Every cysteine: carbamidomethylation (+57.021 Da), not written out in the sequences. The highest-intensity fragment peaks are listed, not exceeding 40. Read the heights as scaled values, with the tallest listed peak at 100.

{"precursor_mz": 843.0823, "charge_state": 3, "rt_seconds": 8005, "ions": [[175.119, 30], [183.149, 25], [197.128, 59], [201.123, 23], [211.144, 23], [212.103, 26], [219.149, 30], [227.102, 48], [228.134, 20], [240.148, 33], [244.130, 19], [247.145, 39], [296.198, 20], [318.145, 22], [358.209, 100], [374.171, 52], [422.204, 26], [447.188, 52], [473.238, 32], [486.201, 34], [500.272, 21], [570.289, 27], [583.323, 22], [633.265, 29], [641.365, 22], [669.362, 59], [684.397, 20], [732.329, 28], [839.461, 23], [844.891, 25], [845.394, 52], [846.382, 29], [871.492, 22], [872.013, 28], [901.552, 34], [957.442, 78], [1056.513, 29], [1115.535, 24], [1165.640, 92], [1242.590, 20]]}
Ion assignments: {"358.209": "y3", "473.238": "y4", "422.204": "y7^2", "957.442": "y8", "1056.513": "y9", "1242.590": "y10", "844.891": "y14^2", "839.461": "b8", "244.130": "y2-NH3", "296.198": "int PVV", "318.145": "int PGY", "374.171": "int PEF", "447.188": "int PGYE", "486.201": "int PCLD", "570.289": "int PEFPV", "633.265": "int PGYEW", "669.362": "int PEFPVV", "732.329": "int PGYEWV"}
Top hit: GIPEFPVVPGYEWVNPCLDPNK
Conf.: 90%
Other possibilities: none
Formula: C118H171N27O33S | Precursor mass error: -0.1 ppm | Share of listed intensity explained: 48% | Residues the ladder does not order: G1-V8, P9-E12, P16-L18, P20-K22

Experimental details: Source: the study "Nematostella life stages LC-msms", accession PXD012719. Organism: Nematostella vectensis. The digestion used trypsin. The instrument in this experiment was Q Exactive; ions were fragmented by HCD.